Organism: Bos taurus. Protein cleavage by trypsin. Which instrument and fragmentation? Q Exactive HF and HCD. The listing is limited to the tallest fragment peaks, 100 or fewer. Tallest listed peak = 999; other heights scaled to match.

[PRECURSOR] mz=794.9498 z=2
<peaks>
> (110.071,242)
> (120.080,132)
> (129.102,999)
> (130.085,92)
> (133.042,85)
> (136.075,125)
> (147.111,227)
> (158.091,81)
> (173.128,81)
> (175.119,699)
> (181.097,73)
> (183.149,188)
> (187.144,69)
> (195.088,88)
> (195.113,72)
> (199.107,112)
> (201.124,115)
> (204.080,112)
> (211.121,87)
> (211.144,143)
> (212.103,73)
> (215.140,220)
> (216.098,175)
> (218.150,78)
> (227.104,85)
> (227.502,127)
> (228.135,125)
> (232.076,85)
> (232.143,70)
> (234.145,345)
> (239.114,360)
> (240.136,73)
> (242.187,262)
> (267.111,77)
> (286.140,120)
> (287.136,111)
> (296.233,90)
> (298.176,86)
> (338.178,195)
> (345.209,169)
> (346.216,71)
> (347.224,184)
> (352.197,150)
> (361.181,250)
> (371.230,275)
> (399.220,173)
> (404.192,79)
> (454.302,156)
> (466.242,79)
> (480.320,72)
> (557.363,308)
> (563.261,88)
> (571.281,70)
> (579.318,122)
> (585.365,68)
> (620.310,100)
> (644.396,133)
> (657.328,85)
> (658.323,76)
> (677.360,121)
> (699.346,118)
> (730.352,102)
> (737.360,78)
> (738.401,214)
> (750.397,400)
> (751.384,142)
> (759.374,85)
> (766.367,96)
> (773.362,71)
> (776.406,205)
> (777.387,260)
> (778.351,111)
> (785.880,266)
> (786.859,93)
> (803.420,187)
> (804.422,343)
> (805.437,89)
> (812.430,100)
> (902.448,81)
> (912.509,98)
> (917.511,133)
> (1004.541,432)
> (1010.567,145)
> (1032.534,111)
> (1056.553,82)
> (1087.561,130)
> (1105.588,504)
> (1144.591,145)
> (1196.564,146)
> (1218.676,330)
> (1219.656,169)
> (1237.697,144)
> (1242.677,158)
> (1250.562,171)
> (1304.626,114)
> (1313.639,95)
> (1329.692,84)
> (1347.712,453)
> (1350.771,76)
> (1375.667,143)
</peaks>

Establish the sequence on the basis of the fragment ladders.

A precursor at m/z 794.9498 with charge 2+ means a neutral mass of 1587.885 Da.

y ladder (C-terminus first), start = water + proton (19.018):
y1 147.111: +128.093 = K
y2 234.145: +87.034 = S
y3 347.224: +113.079 = L/I
y5 557.363: +210.139 = a gap consistent with L/I + P
y6 644.396: +87.033 = S
y7 804.422: +160.026 = C(+57.02)
y8 917.511: +113.089 = L/I
y9 1004.541: +87.030 = S
y10 1105.588: +101.047 = T
y11 1218.676: +113.088 = L/I
y12 1347.712: +129.036 = E
Gap between the last y ion and the whole peptide (MH+): 241.18 = a gap consistent with K + L/I

Reading from the N-terminal end, the b series starts at a proton (1.007):
b2 242.187: +241.180 = a gap consistent with K + L/I
b3 371.230: +129.043 = E
b5 585.365: +214.135 = a gap consistent with L/I + T
b(n) 1032.534: +447.169 = an open gap
b(n) 1242.677: +210.143 = a gap consistent with L/I + P
From the final b ion to the whole peptide (MH+ minus water): 328.20 = an open gap

Sequence with mass gaps: (241.180 Da)ELTSLC(+57.02)S(210.143 Da)LSK. Leu and Ile weigh the same, so both are written L.

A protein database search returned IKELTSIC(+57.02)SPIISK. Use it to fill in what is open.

The gap of 241.180 is IK, calculated 241.179.
The gap of 210.143 is PI, calculated 210.137.
Total: 1587.891 Da calculated, 1587.885 Da from the precursor.

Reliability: 99%
Peak labels:
ion	m/z
y1	147.111
y2	234.145
y3	347.224
y5	557.363
y6	644.396
y7	804.422
y8	917.511
y9	1004.541
y10	1105.588
y11	1218.676
y12	1347.712
y13++	738.401
b2	242.187
b3	371.230
b5	585.365
b9	1032.534
b11	1242.677
y1-H2O	129.102
y1-NH3	130.085
y10-H2O	1087.561
y12-H2O	1329.692
int. SPI	298.176
Imm-C(cam)	133.042